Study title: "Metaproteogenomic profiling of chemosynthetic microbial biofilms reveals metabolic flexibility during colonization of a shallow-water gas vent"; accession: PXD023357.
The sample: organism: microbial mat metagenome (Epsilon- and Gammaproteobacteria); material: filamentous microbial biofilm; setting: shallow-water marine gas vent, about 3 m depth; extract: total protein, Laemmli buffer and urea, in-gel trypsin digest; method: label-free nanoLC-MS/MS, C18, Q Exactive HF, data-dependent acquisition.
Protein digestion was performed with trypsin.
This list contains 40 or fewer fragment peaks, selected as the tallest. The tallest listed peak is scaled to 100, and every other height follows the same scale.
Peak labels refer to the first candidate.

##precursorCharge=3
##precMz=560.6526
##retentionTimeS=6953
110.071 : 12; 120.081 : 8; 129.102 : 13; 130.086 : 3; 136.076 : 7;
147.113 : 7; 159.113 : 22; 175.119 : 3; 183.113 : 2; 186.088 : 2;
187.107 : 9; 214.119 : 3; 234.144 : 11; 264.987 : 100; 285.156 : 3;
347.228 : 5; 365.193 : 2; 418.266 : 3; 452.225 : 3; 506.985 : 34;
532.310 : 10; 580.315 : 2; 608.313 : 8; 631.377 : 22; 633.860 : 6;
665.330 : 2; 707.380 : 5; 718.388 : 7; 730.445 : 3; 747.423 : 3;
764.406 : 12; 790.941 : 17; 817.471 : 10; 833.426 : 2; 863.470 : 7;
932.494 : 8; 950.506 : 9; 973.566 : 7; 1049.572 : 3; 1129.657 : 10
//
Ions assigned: y1 (147.11), y2 (234.14), y3 (347.23), y4 (418.27), y5 (532.31), y6 (631.38), y7 (730.45), y8 (817.47), y10 (973.57), y12 (1129.66), y13 2+ (633.86), y16 2+ (747.42), y17 2+ (790.94), b2 (187.11), b7 (608.31), b8 (707.38), b9 (764.41), b10 (863.47), b11 (950.51), b12 (1049.57), y1-H2O (129.10), y1-NH3 (130.09), b11-H2O (932.49), a2 (159.11), a7 (580.32), NA internal (186.09), VN internal (214.12), VNA internal (285.16), GGLH internal (365.19), H immonium (110.07)
Proposed sequence: VSGGLHGVGVSVVNALSK (prob. 0.99)
Calculated mass: 1678.9366 Da
Error: -0.4 ppm
Share of listed intensity explained: 59%
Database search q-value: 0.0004
Neutral mass: 1678.936 Da